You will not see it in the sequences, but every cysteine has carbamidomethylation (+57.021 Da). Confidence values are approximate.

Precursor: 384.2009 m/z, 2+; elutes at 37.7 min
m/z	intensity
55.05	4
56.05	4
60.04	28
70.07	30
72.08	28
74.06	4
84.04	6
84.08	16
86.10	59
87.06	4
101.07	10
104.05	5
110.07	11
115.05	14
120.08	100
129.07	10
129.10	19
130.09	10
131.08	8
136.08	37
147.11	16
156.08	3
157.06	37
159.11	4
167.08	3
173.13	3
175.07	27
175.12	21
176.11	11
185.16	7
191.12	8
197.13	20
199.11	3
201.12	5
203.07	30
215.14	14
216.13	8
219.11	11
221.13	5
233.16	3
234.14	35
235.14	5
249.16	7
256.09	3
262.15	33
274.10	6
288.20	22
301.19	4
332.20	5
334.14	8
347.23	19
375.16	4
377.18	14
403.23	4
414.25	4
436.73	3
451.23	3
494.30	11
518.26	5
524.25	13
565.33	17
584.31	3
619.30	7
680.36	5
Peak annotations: 147.11 [y1], 234.14 [y2], 347.23 [y3], 494.30 [y4], 565.33 [y5], 680.36 [y6], 203.07 [b2], 274.10 [b3], 129.10 [y1-H2O], 130.09 [y1-NH3], 216.13 [y2-H2O], 256.09 [b3-H2O], 60.04 [a1], 175.07 [a2], 173.13 [internal LS-CO], 191.12 [internal AF-CO], 201.12 [internal LS], 219.11 [internal AF], 332.20 [internal AFL], 334.14 [internal DAF], 84.08 [immonium K-NH3], 86.10 [immonium L/I], 120.08 [immonium F]
Proposed peptide: SDAFLSK
Est. probability: 99%
Formula: C34H54N8O12; Calculated monoisotopic mass: 766.3861 Da; Explained intensity: 50%; Bonds covered: 6 of 6; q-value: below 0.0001; Taxon: Mus musculus; Observed mass: 766.387 Da; Order not shown by the fragments: none

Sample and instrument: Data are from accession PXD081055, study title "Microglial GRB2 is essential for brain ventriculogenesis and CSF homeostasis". Origin (species): Mus musculus. Conditions of this sample: material: whole brain; genotype: wild type (Grb2 fl/fl control). Peptides were generated by digestion with trypsin. For these measurements the instrument was Q Exactive Plus and fragmentation was done by HCD.